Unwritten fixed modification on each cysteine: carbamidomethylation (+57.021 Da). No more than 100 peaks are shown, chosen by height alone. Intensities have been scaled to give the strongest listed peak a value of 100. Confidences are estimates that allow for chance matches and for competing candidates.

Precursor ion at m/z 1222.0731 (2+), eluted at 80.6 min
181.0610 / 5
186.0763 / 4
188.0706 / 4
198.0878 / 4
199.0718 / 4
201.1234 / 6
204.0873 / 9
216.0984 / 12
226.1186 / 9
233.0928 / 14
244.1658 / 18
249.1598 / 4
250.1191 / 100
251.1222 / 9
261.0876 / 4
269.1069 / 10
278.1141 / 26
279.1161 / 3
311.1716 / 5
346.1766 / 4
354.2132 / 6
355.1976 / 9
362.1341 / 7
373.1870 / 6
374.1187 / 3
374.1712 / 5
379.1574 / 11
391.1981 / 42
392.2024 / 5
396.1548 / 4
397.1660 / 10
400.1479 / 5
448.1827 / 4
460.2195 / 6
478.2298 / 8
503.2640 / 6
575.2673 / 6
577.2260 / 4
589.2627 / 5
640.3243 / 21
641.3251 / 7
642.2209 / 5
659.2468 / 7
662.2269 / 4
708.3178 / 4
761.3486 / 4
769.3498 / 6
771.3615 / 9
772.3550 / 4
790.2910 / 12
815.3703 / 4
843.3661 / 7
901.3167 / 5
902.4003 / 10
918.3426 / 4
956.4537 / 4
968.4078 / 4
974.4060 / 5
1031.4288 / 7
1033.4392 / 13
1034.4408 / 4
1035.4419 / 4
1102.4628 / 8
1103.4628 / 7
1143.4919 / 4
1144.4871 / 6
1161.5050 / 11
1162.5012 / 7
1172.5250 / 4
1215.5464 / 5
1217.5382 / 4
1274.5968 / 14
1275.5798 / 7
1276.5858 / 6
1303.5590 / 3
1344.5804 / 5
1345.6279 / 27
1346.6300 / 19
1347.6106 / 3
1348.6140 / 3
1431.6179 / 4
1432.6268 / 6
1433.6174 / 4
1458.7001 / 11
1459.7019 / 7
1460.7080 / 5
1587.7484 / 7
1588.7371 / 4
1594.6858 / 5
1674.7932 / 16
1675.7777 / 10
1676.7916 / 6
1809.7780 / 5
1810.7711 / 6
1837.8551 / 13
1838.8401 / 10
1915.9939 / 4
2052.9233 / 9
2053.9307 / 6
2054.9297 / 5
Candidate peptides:
  NYISQYSEIAIQMMMHMQPK | 99%
Calculated monoisotopic mass: 2442.1204 Da
Precursor error: +4.6 ppm
Intensity explained: 66%
Bonds covered: 16 of 19
Precursor neutral mass: 2442.132 Da
Residues whose order the peaks leave open: N1-Y2, M17-Q18, P19-K20
Interpreted peaks: [(198.0878, "int(SQ-H2O)"), (201.1234, "int(IS)"), (216.0984, "int(SQ)"), (226.1186, "int(QP)"), (244.1658, "y2"), (250.1191, "a2"), (251.1222, "a2 iso1"), (261.0876, "b2-NH3"), (269.1069, "int(MH)"), (278.1141, "b2"), (279.1161, "b2 iso1"), (354.2132, "y3-H2O"), (355.1976, "y3-NH3"), (373.1870, "b3-H2O"), (374.1712, "b3-NH3"), (391.1981, "b3"), (392.2024, "b3 iso1"), (397.1660, "int(HMQ)"), (400.1479, "int(MMH)"), (460.2195, "b4-H2O"), (478.2298, "b4"), (503.2640, "y4"), (589.2627, "b5-NH3"), (640.3243, "y5"), (641.3251, "y5 iso1"), (769.3498, "b6"), (771.3615, "y6"), (902.4003, "y7"), (968.4078, "b8-NH3"), (1033.4392, "y8"), (1034.4408, "y8 iso1"), (1035.4419, "y8 iso2"), (1144.4871, "y9-NH3"), (1161.5050, "y9"), (1162.5012, "y9 iso1"), (1274.5968, "y10"), (1345.6279, "y11"), (1346.6300, "y11 iso1"), (1458.7001, "y12"), (1459.7019, "y12 iso1"), (1460.7080, "y12 iso2"), (1587.7484, "y13"), (1674.7932, "y14"), (1837.8551, "y15"), (2052.9233, "y17"), (2053.9307, "y17 iso1"), (2054.9297, "y17 iso2")]

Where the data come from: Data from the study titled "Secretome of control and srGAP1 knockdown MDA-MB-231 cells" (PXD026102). In terms of species, the sample is from Homo sapiens. The study asks how knockdown of the Rho GTPase-activating protein srGAP1 changes the proteins secreted by MDA-MB-231 breast cancer cells, in relation to metastasis. Conditioned media from control and srGAP1 shRNA knockdown cells were compared by label-free proteomics, with three biological replicates each measured in technical duplicate. The sample: strain: MDA-MB-231; material: conditioned medium (secretome); health: breast cancer; time: 48 h conditioning. Proteolysis was carried out with trypsin. Acquired on Q Exactive HF.